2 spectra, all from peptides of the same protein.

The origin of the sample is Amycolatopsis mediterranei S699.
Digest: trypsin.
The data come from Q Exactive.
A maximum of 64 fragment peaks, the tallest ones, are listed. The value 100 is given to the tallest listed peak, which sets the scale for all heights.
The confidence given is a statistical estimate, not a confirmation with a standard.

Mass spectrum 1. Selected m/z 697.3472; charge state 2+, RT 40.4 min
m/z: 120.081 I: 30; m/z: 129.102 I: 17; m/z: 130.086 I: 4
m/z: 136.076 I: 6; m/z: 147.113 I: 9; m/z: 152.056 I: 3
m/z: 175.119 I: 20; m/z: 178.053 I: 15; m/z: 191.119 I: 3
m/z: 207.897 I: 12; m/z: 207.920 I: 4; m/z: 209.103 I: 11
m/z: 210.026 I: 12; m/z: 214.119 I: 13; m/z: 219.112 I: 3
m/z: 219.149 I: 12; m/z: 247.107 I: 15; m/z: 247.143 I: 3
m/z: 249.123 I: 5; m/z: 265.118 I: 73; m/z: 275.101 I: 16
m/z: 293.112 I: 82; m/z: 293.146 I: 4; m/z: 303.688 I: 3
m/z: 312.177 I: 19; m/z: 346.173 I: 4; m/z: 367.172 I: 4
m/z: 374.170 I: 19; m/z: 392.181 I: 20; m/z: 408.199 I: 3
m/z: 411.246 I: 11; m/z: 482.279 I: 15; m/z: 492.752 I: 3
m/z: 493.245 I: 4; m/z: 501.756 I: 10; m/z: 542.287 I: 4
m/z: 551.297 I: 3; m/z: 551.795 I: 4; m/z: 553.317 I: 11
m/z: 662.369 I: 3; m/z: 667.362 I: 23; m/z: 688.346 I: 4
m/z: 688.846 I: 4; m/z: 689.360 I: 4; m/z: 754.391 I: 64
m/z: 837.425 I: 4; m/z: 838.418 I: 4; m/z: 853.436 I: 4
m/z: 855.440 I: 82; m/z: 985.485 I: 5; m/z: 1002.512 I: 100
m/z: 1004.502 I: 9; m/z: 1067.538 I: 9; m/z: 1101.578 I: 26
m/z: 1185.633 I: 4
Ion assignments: 175.12 is y1, 312.18 is y2, 411.25 is y3, 482.28 is y4, 553.32 is y5, 667.36 is y6, 754.39 is y7, 855.44 is y8, 1002.51 is y9, 501.76 is y9^2, 1101.58 is y10, 551.30 is y10^2, 293.11 is b2, 392.18 is b3, 837.43 is y8-18, 838.42 is y8-17, 985.49 is y9-17, 492.75 is y9-18^2, 493.25 is y9-17^2, 542.29 is y10-18^2, 275.10 is b2-18, 374.17 is b3-18, 265.12 is a2, 688.35 is p-18^2, 219.15 is internal VF-28, 247.14 is internal VF, 249.12 is internal FT, 120.08 is immonium F, 136.08 is immonium Y, 688.85 is p-18^2 iso1
ID: EYVFTSNAAVHR
Confidence: 0.99
Not ruled out: none close

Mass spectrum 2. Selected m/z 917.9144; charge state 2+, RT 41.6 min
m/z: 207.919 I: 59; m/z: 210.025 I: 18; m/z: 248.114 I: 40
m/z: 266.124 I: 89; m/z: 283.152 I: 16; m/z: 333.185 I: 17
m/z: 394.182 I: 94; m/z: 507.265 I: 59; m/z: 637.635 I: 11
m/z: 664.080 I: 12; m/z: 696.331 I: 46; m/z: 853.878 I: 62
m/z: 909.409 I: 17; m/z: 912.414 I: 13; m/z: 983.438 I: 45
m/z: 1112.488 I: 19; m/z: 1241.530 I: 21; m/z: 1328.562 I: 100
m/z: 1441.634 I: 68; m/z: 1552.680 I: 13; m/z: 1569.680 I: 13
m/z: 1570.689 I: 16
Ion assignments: 333.19 is y3, 696.33 is y6, 912.41 is y8, 983.44 is y9, 1112.49 is y10, 1241.53 is y11, 1328.56 is y12, 1441.63 is y13, 1569.68 is y14, 853.88 is y15^2, 266.12 is b3, 394.18 is b4, 507.27 is b5, 1552.68 is y14-17, 248.11 is b3-18, 909.41 is p-17^2, 1570.69 is y14 iso1
ID: GAHQLSEEATDAYESAR
Confidence: 0.99
Not ruled out: none close

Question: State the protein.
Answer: Cysteine desulfurase (RAM_14395, A0A9R0NVE9).

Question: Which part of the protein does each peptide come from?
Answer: EYVFTSNAAVHR (54-65), GAHQLSEEATDAYESAR (66-82).

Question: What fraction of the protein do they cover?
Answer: 29 out of 429 residues (7%).